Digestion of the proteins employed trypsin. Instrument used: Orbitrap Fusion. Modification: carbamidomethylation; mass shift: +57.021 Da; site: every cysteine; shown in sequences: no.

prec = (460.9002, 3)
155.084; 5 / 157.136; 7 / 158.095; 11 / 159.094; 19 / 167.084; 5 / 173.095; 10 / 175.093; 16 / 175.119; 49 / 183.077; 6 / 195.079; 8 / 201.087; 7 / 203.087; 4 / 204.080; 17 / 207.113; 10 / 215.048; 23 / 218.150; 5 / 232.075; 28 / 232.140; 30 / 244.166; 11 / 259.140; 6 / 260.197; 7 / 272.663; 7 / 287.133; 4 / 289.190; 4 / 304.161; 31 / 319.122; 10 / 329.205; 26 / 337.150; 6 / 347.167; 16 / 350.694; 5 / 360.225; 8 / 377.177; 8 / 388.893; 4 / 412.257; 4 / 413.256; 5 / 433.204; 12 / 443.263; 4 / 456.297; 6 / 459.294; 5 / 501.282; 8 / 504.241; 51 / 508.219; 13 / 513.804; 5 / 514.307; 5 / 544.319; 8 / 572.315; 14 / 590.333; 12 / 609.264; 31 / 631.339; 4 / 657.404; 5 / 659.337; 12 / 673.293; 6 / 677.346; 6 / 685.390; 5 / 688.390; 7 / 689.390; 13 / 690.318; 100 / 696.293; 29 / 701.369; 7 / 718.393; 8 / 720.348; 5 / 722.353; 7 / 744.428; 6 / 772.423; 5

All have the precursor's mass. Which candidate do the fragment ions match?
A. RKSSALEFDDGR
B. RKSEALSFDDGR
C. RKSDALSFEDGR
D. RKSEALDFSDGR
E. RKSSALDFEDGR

Candidate B. Compare the matched b and y ions: 5 for A, 9 for B, 3 for C, 7 for D and 3 for E.

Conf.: confident, 99%
Peak identities: y1 (175.119) | y2 (232.140) | y3 (347.167) | y5 (609.264) | y6 (696.293) | b4 (501.282) | b5 (572.315) | b6 (685.390) | b7 (772.423) | y1-NH3 (158.095) | a5 (544.319) | a6 (657.404)
Likely co-fragmented peptide: AMQMVAAAK, 2+, precursor 460.74. Ions: y2 (218.150) | y4 (360.225) | y5 (459.294) | y6 (590.333) | y7 (718.393)